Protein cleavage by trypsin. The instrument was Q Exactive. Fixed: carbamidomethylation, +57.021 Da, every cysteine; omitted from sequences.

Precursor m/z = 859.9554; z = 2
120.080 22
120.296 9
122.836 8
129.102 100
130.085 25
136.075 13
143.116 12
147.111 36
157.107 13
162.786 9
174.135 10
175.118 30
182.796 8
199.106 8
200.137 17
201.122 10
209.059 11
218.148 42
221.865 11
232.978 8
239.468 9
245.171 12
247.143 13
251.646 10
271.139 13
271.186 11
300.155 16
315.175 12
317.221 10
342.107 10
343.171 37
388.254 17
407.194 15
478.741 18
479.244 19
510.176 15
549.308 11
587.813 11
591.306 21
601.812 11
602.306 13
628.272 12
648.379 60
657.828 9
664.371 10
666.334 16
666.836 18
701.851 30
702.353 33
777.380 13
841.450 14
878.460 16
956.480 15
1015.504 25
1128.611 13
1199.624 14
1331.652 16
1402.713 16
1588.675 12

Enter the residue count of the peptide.
Its length is 15 residues.

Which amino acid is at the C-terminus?
K, that is, lysine.

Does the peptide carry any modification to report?
No, there is none to report.

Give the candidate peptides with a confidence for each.
KYDLALHDVFEAVAK
Confidence: secure
Alternatives: n/a

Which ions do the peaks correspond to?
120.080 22 immonium F
120.296 9 unknown
122.836 8 unknown
129.102 100 y1-H2O
130.085 25 y1-NH3
136.075 13 immonium Y
143.116 12 unknown
147.111 36 y1
157.107 13 unknown
162.786 9 unknown
174.135 10 unknown
175.118 30 unknown
182.796 8 unknown
199.106 8 unknown
200.137 17 y2-H2O
201.122 10 y2-NH3
209.059 11 unknown
218.148 42 y2
221.865 11 unknown
232.978 8 unknown
239.468 9 unknown
245.171 12 unknown
247.143 13 int. VF
251.646 10 unknown
271.139 13 unknown
271.186 11 unknown
300.155 16 int. DLA
315.175 12 unknown
317.221 10 y3
342.107 10 unknown
343.171 37 unknown
388.254 17 y4
407.194 15 b3
478.741 18 b8(2+)
479.244 19 b8(2+) iso1
510.176 15 unknown
549.308 11 unknown
587.813 11 unknown
591.306 21 b5
601.812 11 b10(2+)
602.306 13 unknown
628.272 12 unknown
648.379 60 unknown
657.828 9 b11-NH3(2+)
664.371 10 y6
666.334 16 b11(2+)
666.836 18 b11(2+) iso1
701.851 30 b12(2+)
702.353 33 b12(2+) iso1
777.380 13 unknown
841.450 14 b7
878.460 16 y8
956.480 15 b8
1015.504 25 y9
1128.611 13 y10
1199.624 14 y11
1331.652 16 b11
1402.713 16 b12
1588.675 12 unknown

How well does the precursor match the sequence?
The computed m/z is 859.9592; the error is therefore -4.5 ppm.

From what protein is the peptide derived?
Cation efflux system protein CzcA (czcA, A0A0K2GDU9), residues 205 to 219.

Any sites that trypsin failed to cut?
The count is 1, after K1.

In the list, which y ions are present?
y1, y2, y3, y4, y6, y8, y9, y10 and y11.